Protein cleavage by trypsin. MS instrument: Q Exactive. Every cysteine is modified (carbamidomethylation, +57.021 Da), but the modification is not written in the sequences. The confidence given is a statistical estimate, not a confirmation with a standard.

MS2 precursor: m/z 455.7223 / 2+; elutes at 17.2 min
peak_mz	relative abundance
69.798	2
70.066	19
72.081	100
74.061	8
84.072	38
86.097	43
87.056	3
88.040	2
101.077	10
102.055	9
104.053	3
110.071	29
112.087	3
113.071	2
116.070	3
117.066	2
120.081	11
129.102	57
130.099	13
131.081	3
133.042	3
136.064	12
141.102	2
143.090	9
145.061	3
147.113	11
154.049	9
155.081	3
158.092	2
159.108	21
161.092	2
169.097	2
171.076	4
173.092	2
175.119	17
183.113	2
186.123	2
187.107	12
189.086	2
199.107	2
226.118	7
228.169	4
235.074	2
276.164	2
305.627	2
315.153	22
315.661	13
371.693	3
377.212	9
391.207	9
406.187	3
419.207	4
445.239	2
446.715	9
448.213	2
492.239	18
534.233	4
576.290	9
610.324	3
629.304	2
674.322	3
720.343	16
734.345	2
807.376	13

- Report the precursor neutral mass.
  Computed: 909.430 Da. Method: (m/z − 1.00728) × 2.

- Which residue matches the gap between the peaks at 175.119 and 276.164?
  For a gap of 101.045, the match is threonine (T), with residue mass 101.048.

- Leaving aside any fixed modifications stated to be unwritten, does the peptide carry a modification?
  Yes, namely cyclisation to pyroglutamate on the N-terminus.

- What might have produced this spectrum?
  [-17.0265]-QGLHDTTR (very high, 99%)

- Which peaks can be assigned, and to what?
  86.097 -> imm L/I; 110.071 -> imm H; 315.153 -> y5^2+; 492.239 -> y4; 175.119 -> y1; 391.207 -> y7-18^2+; 446.715 -> prec-18^2+; 377.212 -> y3; 74.061 -> imm T; 419.207 -> b4; 534.233 -> b5; 371.693 -> y6^2+; 112.087 -> imm R-17; 629.304 -> y5; 158.092 -> y1-17; 276.164 -> y2; 88.040 -> imm D

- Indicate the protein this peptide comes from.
  (wild Malaysian banana) hypothetical protein (GSMUA_187950.1, A0A8D7FDR5, Musa acuminata), residues 431 to 438 (not unique: other genes encoding it, 2).

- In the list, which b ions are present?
  b4 and b5.

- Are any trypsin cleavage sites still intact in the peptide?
  No site was missed.